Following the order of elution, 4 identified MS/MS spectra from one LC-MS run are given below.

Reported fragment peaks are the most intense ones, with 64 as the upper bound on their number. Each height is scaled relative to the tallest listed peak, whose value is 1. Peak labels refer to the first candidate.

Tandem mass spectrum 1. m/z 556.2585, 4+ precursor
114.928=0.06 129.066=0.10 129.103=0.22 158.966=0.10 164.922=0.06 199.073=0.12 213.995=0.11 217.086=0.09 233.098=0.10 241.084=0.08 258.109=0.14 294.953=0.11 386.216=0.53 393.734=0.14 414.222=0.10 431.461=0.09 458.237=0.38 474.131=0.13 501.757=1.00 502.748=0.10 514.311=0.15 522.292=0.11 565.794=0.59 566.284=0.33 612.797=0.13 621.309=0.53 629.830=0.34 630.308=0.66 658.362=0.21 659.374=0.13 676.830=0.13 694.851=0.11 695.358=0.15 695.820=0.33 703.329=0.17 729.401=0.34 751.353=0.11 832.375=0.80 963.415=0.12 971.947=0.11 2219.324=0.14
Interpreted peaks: 386.216 y3 +PNR, 514.311 y4 +K, 658.362 y6 +SG, 729.401 y7 +A, 458.237 y9 2+ +GE, 501.757 y10 2+ +S, 630.308 y12 2+ +EQ, 695.820 y13 2+ +M, 703.329 b6, 832.375 b7 +E, 963.415 b8 +M, 621.309 y12-H2O 2+, 751.353 y14-H2O 2+, 258.109 internal QE
Rank 1: KQETSEEMEQSGEASGKPNR 90%
Formula: C87H144N28O38S
Theoretical neutral mass: 2220.9917 Da
Observed mass: 2221.005 Da
Residues the ladder does not order: K1-E6, E9-Q10, G12-E13, S15-G16, P18-R20

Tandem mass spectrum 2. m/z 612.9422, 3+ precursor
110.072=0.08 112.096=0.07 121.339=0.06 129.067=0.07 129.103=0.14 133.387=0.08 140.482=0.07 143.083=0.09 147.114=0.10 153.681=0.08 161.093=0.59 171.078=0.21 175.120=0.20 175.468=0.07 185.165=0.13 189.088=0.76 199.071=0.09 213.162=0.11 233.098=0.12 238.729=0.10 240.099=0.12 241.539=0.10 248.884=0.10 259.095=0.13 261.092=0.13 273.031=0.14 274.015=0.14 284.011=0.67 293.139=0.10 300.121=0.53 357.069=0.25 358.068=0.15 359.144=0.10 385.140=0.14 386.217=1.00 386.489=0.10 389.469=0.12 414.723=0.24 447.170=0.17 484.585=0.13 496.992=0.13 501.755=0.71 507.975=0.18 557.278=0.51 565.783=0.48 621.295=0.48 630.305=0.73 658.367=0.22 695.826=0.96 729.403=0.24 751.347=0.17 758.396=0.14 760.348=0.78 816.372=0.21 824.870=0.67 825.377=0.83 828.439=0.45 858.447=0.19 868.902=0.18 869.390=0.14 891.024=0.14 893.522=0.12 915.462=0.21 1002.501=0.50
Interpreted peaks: 175.120 y1 +R, 386.217 y3 +PN, 658.367 y6 +SGK, 729.403 y7 +A, 858.447 y8 +E, 915.462 y9 +G, 1002.501 y10 +S, 501.755 y10 2+, 565.783 y11 2+ +Q, 630.305 y12 2+ +E, 695.826 y13 2+ +M, 760.348 y14 2+ +E, 824.870 y15 2+ +E, 189.088 b2 +TS, 447.170 b4 +EE, 621.295 y12-H2O 2+, 751.347 y14-H2O 2+, 171.078 b2-H2O, 300.121 b3-H2O, 161.093 a2, 233.098 internal EM-CO, 259.095 internal EE, 261.092 internal EM, 825.377 y15 2+ M+1
Rank 1: TSEEMEQSGEASGKPNR 99%
Formula: C71H117N23O32S
Theoretical neutral mass: 1835.7956 Da
Observed mass: 1835.805 Da
Residues the ladder does not order: T1-S2, S12-K14, P15-N16

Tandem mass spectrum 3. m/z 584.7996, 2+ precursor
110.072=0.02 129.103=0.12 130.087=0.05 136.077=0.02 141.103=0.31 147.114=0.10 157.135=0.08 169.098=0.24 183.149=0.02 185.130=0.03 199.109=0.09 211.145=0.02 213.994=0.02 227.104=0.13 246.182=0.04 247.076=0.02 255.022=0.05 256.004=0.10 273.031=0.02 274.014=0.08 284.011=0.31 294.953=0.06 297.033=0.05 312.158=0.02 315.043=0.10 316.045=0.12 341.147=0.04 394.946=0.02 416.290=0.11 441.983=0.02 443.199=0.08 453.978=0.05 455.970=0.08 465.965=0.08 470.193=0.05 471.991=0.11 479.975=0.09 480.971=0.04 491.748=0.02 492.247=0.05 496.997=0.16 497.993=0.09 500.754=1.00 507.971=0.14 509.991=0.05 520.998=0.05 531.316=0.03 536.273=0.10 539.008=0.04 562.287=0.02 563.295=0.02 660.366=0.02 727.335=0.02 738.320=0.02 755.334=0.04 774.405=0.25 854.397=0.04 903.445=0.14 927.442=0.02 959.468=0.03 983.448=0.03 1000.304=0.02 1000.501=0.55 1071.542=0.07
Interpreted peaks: 147.114 y1 +K, 246.182 y2 +V, 416.290 y4 +GL, 531.316 y5 +D, 660.366 y6 +E, 774.405 y7 +N, 903.445 y8 +E, 1000.501 y9 +P, 500.754 y9 2+, 1071.542 y10 +A, 536.273 y10 2+, 169.098 b2 +PA, 129.103 y1-H2O, 130.087 y1-NH3, 491.748 y9-H2O 2+, 141.103 a2, 199.109 internal PE-CO, 227.104 internal PE, 341.147 internal PEN, 470.193 internal PENE
Rank 1: PAPENEDGLVK 99%
Formula: C50H81N13O19
Theoretical neutral mass: 1167.5772 Da
Observed mass: 1167.585 Da
Residues the ladder does not order: G8-L9

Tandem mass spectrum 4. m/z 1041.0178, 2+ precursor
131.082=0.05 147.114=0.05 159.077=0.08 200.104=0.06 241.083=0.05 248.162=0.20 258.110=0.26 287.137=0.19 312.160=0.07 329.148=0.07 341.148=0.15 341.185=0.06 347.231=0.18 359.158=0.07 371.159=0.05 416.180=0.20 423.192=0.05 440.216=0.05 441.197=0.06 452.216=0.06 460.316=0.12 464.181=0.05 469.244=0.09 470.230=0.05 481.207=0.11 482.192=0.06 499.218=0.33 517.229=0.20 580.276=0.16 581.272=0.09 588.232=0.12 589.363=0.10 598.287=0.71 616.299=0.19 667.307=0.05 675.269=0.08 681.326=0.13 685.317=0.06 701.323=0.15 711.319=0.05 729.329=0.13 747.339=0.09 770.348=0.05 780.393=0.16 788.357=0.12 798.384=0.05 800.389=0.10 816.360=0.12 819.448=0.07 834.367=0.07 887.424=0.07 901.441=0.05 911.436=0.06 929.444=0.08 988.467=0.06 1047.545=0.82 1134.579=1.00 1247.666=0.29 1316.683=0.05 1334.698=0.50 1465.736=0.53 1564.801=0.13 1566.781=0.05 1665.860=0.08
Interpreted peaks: 147.114 y1 +K, 248.162 y2 +T, 347.231 y3 +V, 460.316 y4 +I, 589.363 y5 +E, 819.448 y7 +TE, 1047.545 y9 +PM, 1134.579 y10 +S, 1247.666 y11 +L, 1334.698 y12 +S, 1465.736 y13 +M, 1564.801 y14 +V, 1665.860 y15 +T, 159.077 b2 +SA, 287.137 b3 +Q, 416.180 b4 +E, 517.229 b5 +T, 616.299 b6 +V, 747.339 b7 +M, 834.367 b8 +S, 1316.683 y12-H2O, 499.218 b5-H2O, 598.287 b6-H2O, 729.329 b7-H2O, 816.360 b8-H2O, 929.444 b9-H2O, 131.082 a2, 200.104 internal AQ, 258.110 internal QE, 329.148 internal AQE, 341.148 internal QET-H2O, 359.158 internal QET, 701.323 internal PMTEEI
Rank 1: SAQETVMSLSPMTEEIVTK 99%
Formula: C87H149N21O33S2
Theoretical neutral mass: 2080.0068 Da
Observed mass: 2080.021 Da
Residues the ladder does not order: S1-A2, P11-M12, T13-E14

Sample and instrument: The sample material stems from Homo sapiens. The peptide ions were fragmented by HCD.